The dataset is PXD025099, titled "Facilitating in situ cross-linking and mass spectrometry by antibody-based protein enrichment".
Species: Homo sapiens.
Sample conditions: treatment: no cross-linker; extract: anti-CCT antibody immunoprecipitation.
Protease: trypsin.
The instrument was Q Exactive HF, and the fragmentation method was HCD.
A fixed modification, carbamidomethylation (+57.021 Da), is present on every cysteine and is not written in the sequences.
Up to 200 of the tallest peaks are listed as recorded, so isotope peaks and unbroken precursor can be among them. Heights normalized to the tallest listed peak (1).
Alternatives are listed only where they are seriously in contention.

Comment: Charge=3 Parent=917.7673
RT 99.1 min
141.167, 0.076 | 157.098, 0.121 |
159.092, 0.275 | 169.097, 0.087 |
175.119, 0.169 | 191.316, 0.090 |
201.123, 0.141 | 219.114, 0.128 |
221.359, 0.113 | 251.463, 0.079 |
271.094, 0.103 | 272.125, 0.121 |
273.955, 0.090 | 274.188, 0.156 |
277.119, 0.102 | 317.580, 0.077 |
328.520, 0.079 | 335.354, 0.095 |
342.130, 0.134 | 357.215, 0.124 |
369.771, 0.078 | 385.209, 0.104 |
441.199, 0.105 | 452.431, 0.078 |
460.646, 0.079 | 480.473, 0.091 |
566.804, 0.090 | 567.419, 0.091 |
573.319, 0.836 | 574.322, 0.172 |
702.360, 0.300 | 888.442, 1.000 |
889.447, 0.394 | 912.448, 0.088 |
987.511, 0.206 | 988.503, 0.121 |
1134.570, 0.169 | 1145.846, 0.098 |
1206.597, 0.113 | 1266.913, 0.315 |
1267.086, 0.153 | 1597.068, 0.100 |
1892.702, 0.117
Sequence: GVDINNEDIADNFEAFVWEPAMVR (90%)
Modified residues: none | Formula: C122H179N31O40S | Bond coverage: 10 of 23 | Protein: T-complex protein 1 subunit eta (CCT7, Q99832) | Residues: 476-499 | Precursor neutral mass: 2750.280 Da | Order not fixed by the main ion series: G1-V2, N5-A15, P20-M22
Explained peaks: 157.098 b2 | 159.092 Imm-W | 169.097 internal PA | 175.119 y1 | 219.114 internal AF | 272.125 b3 | 274.188 y2 | 277.119 internal FE | 357.215 a4 | 385.209 b4 | 573.319 y5 | 574.322 y5 13C | 702.360 y6 | 888.442 y7 | 889.447 y7 13C | 987.511 y8 | 1134.570 y9